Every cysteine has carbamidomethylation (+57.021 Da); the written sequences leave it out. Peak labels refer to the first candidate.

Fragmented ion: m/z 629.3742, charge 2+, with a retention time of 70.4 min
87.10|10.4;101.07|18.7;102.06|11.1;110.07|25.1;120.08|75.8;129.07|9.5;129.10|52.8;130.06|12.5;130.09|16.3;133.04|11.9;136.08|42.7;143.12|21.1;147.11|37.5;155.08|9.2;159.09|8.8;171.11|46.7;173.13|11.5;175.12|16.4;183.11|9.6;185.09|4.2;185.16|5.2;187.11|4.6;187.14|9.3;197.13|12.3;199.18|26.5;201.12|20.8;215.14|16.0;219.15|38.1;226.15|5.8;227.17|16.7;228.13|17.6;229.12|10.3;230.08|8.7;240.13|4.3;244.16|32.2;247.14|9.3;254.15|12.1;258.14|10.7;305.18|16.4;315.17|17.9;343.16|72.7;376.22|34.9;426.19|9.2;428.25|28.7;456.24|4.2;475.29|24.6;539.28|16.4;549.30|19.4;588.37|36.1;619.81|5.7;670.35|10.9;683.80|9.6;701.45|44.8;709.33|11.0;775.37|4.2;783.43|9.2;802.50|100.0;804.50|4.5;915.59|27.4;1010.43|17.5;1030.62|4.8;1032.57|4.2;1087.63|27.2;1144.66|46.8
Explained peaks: internal-AG-CO (101.07), internal-AG (129.07), y(1)-H2O (129.10), y(1)-NH3 (130.09), a(2) (143.12), y(1) (147.11), b(2) (171.11), internal-IT-CO (187.14), internal-IT-H2O (197.13), internal-IL-CO (199.18), internal-DI-CO (201.12), internal-IT (215.14), internal-IL (227.17), b(3) (228.13), internal-DI (229.12), internal-GGD (230.08), y(3) (305.18), a(4) (315.17), b(4) (343.16), y(4) (376.22), a(5) (428.25), b(5) (456.24), y(5) (475.29), b(6)-H2O (539.28), y(6) (588.37), y(7) (701.45), y(8) (802.50), y(9) (915.59), y(10) (1030.62), y(11) (1087.63), y(12) (1144.66)
Best hit: LGGDITILVAGTK
Conf.: confident, 99%
PTMs: none
Chemical formula: C56H100N14O18
Calculated monoisotopic mass: 1256.7340 Da
Error: -0.1 ppm
Intensity explained: 64%
Source protein: Electron transfer flavoprotein subunit alpha (A0A7M7ISG8)
Species: Nasonia vitripennis
Neutral mass: 1256.734 Da

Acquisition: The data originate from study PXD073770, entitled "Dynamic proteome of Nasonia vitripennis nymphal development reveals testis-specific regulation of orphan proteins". Source organism: Nasonia vitripennis. Digestion protease: trypsin. Instrument | Q Exactive HF.